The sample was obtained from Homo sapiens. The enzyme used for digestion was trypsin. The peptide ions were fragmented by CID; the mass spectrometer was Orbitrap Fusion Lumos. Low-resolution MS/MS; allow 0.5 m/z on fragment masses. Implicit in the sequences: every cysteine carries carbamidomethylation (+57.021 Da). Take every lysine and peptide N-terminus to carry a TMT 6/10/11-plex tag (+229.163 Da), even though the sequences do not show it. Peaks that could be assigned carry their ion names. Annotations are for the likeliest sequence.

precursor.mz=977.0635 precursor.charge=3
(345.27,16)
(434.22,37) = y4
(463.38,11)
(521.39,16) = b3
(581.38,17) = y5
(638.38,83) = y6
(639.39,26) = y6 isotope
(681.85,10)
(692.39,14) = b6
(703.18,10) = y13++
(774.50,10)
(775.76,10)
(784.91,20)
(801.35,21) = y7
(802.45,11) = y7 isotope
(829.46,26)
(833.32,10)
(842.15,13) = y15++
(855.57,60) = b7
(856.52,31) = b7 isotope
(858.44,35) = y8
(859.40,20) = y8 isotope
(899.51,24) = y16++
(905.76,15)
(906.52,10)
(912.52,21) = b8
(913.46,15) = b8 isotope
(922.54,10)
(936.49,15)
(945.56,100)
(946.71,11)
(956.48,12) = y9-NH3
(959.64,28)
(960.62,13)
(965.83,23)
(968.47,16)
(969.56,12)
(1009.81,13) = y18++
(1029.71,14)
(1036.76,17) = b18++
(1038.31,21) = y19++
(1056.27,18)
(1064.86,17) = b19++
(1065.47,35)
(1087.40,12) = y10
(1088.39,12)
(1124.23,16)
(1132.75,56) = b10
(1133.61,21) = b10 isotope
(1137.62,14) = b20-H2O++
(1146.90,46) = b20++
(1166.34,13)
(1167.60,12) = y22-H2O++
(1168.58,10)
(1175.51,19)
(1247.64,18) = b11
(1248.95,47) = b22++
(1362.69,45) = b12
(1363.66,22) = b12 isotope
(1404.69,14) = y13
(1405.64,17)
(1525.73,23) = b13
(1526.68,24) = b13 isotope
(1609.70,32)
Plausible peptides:
1. GAYGGGYGGYDDYN(-nh3)GYNDGYGFGSDR: 0.65
2. GAYGGGYGGYDDYNGYN(-nh3)DGYGFGSDR: 0.05
3. other: 0.30